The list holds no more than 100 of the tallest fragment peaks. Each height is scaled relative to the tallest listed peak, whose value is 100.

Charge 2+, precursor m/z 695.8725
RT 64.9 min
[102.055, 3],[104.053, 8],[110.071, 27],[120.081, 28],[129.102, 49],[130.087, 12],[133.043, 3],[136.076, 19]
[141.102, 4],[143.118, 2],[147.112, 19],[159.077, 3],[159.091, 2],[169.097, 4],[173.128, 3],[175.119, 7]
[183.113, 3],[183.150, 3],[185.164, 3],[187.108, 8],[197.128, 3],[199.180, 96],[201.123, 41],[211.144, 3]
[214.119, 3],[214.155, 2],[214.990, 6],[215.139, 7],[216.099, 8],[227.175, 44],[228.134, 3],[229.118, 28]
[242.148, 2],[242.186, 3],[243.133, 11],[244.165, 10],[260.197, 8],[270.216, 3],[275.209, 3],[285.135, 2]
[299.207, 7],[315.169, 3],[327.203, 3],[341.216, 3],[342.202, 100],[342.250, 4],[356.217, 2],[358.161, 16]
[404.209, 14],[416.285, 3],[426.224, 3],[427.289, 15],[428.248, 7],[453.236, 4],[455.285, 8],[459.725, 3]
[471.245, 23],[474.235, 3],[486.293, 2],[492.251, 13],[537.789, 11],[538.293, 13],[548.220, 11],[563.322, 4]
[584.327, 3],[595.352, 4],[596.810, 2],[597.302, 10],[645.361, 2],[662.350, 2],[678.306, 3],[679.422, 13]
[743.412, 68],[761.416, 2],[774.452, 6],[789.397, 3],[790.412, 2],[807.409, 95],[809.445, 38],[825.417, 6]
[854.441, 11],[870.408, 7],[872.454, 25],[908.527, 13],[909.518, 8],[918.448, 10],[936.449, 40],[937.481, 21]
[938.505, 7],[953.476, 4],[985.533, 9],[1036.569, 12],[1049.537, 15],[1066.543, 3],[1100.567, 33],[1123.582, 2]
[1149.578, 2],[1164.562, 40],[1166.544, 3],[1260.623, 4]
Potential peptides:
- LLDIEPM[Oxidation]M[Oxidation]GVLK: near certain, 99%
Chemical formula: C61H107N13O19S2
Error: +4.1 ppm
Matched intensity: 67%
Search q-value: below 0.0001
Protein: Malate dehydrogenase (100119291, A0A7M7G6L7)
Protein's organism: Nasonia vitripennis
Precursor neutral mass: 1389.730 Da
Order taken from the database: P6-M7, G9-V10
Fragment annotation: 102.055 = E immonium | 104.053 = M immonium | 129.102 = y1-18 | 130.087 = y1-17 | 147.112 = y1 | 199.180 = a2 | 201.123 = internal LD-28 | 215.139 = internal IE-28 | 227.175 = b2 | 229.118 = internal LD | 242.186 = y2-18 | 243.133 = internal IE | 260.197 = y2 | 342.202 = b3 | 358.161 = internal DIE | 404.209 = y7(2+) | 416.285 = y4 | 427.289 = a4 | 455.285 = b4 | 459.725 = y8-18(2+) | 471.245 = internal LDIE | 548.220 = internal PM[Oxidation]M[Oxidation]GV | 563.322 = y5 | 584.327 = b5 | 743.412 = y7-64 | 807.409 = y7 | 872.454 = y8-64 | 918.448 = y8-18 | 936.449 = y8 | 985.533 = y9-64 | 1049.537 = y9 | 1100.567 = y10-64 | 1164.562 = y10 | 1260.623 = y11-17

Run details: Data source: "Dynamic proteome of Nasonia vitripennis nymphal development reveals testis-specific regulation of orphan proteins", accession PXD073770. Derived from Nasonia vitripennis. The peptides result from digestion with trypsin. Instrument for these spectra: Q Exactive HF.